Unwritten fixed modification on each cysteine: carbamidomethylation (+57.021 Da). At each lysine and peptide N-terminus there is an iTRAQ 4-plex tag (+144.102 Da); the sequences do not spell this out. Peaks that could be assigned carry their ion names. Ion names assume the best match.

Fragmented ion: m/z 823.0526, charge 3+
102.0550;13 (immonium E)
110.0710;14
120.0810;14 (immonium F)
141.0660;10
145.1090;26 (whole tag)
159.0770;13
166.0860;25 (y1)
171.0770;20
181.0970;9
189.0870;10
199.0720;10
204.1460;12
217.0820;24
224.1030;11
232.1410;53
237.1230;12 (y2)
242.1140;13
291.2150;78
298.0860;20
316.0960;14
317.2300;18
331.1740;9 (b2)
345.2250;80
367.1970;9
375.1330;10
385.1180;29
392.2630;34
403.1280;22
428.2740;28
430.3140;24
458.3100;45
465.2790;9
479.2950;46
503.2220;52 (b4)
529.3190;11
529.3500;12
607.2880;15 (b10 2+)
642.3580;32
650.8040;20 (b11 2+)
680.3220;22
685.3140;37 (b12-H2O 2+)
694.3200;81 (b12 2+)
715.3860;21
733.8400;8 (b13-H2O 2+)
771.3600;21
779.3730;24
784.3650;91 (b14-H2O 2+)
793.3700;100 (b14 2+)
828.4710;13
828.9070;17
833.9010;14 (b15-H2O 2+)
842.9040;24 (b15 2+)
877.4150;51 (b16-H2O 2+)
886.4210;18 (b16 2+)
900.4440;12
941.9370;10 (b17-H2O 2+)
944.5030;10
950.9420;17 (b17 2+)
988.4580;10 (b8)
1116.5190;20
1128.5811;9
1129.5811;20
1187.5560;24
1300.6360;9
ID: GEGDQNSRPQSSPTVSEATSAAF
Estimated confidence: near certain, 99%
Chemical formula: C98[13C]3H159N30[15N]O41
Precursor error: -0.9 ppm
Share of listed intensity explained: 41%
Backbone bonds with an ion: 12 of 22
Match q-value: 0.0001
Observed mass: 2466.136 Da
Peptide ends: one end was not made by the enzyme

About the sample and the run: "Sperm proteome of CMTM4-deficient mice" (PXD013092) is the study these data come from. Sample organism: Mus musculus. Sample conditions: material: sperm; itraq mix: Cmtm4 knockout and wild type. Proteolysis: trypsin. The peptides were measured on Q Exactive.